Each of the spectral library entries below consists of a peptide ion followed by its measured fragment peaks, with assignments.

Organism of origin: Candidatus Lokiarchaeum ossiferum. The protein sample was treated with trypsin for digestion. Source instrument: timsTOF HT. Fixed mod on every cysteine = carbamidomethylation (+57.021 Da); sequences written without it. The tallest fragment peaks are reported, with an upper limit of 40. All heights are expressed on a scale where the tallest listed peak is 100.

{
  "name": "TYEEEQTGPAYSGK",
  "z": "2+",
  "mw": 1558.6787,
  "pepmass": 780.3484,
  "mass_to_charge": [237.114, 237.125, 259.087, 265.116, 291.159, 292.167, 384.174, 394.156, 454.229, 488.201, 490.721, 490.757, 505.189, 523.201, 554.213, 574.754, 622.317, 631.272, 639.760, 648.293, 652.246, 679.325, 679.343, 730.317, 762.887, 771.336, 771.349, 771.819, 881.338, 891.422, 908.448, 981.459, 1037.483, 1107.470, 1166.532, 1295.553, 1295.573, 1295.592, 1296.569, 1296.591],
  "y": [11, 28, 19, 44, 44, 12, 10, 40, 53, 14, 11, 21, 13, 22, 12, 12, 49, 10, 11, 16, 39, 41, 100, 11, 13, 11, 41, 27, 13, 40, 53, 13, 43, 11, 46, 13, 13, 19, 16, 19],
  "annotation": ["", "a2", "", "b2", "", "", "", "b3", "y4", "int. EEQT", "", "", "b4-H2O", "b4", "", "y11-H2O^2+", "y6", "", "", "y12^2+", "b5", "", "y7", "", "", "prec-H2O^2+", "", "prec-NH3^2+", "b7", "y9-NH3", "y9", "", "y10", "", "y11", "", "y12", "", "y12 13C", ""]
}
Confidence: confident, 99%

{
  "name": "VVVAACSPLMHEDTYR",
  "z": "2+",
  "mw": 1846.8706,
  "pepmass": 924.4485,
  "mass_to_charge": [298.209, 338.176, 341.223, 501.247, 510.294, 525.306, 572.332, 581.772, 596.325, 600.321, 668.335, 687.347, 734.813, 760.288, 774.830, 775.843, 776.338, 776.358, 816.859, 820.354, 825.372, 825.382, 825.881, 826.339, 826.393, 832.351, 834.467, 848.422, 874.906, 874.918, 875.905, 902.434, 909.445, 916.940, 917.617, 959.153, 1161.545, 1162.525, 1248.568, 1408.582],
  "y": [48, 39, 38, 33, 46, 46, 42, 43, 40, 95, 38, 39, 52, 52, 47, 76, 100, 36, 34, 57, 58, 36, 77, 76, 41, 43, 53, 39, 33, 73, 68, 40, 63, 51, 54, 37, 98, 36, 46, 40],
  "annotation": ["b3", "y2", "", "", "", "", "", "", "", "b6", "", "b7", "", "", "", "y13^2+", "y13^2+ 13C", "", "y14-NH3^2+", "y6", "y14^2+", "", "", "", "", "", "", "", "y15^2+", "", "", "", "", "", "", "", "y9", "", "y10", "y11"]
}
Confidence: confident, 99%

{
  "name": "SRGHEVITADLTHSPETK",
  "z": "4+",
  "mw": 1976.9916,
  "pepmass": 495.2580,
  "mass_to_charge": [284.132, 319.671, 349.671, 375.225, 382.719, 410.225, 425.261, 428.662, 438.220, 441.802, 453.191, 474.252, 474.259, 486.274, 490.250, 514.247, 524.329, 530.268, 533.768, 534.254, 549.772, 561.287, 567.268, 587.301, 589.267, 601.308, 611.327, 657.346, 663.267, 666.335, 667.428, 689.351, 698.344, 699.337, 720.291, 720.307, 780.353, 789.377, 789.395, 876.446],
  "y": [18, 21, 18, 18, 16, 32, 28, 17, 100, 35, 16, 21, 19, 24, 19, 14, 32, 26, 14, 19, 18, 50, 82, 77, 17, 15, 14, 18, 16, 51, 15, 16, 46, 19, 14, 15, 18, 18, 33, 22],
  "annotation": ["b5^2+", "", "y6^2+", "", "", "a4", "", "", "b4", "", "", "", "y4", "", "", "y9^2+", "", "", "b10^2+", "", "y10^2+", "y5", "b5", "", "", "", "", "", "", "b6", "", "", "y6", "", "", "", "", "", "", ""]
}
Confidence: confident, 99%

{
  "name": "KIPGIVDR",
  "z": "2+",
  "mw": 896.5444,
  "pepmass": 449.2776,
  "mass_to_charge": [290.142, 328.686, 328.694, 329.198, 389.213, 482.257, 499.288, 502.296, 510.284, 559.320, 596.340, 639.346, 639.362, 656.348, 656.372, 658.354, 658.393, 769.454],
  "y": [1, 6, 2, 2, 6, 2, 2, 4, 1, 27, 2, 3, 2, 4, 100, 1, 2, 7],
  "annotation": ["y2", "y6^2+", "", "", "y3", "int. PGIVD", "", "y4", "", "y5", "", "y6-NH3", "", "", "y6", "", "", "y7"]
}
Confidence: confident, 99%